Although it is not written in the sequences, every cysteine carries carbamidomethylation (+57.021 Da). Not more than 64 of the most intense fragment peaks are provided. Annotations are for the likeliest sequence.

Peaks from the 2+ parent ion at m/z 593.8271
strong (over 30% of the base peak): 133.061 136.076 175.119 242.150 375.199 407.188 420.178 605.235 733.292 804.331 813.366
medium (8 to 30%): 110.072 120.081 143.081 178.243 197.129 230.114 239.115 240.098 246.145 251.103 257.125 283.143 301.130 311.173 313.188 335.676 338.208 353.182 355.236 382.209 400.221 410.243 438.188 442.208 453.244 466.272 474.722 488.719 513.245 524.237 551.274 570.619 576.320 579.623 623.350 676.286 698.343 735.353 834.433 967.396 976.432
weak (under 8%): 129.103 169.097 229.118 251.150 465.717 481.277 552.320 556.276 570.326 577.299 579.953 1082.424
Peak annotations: 133.061 [y1]; 246.145 [y2]; 143.081 [b2]; 242.150 [b3]; 313.188 [b4]; 400.221 [b5]; 570.326 [b7]; 229.118 [y2-NH3]; 382.209 [b5-H2O]; 481.277 [b6-H2O]; 552.320 [b7-H2O]; 623.350 [b8-H2O]
Candidate: AAVASVAAATQLN
Assignment confidence: fairly confident, 90%
Modifications: none
Precursor mass error: +3.6 ppm
Share of listed intensity explained: 14%
Specificity: one end was not made by the enzyme

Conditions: Origin (species): Moorella thermoacetica ATCC 39073. The sample: strain: ATCC 39073. Protease: trypsin. The spectra come from Orbitrap Fusion Lumos, and fragmentation was by HCD.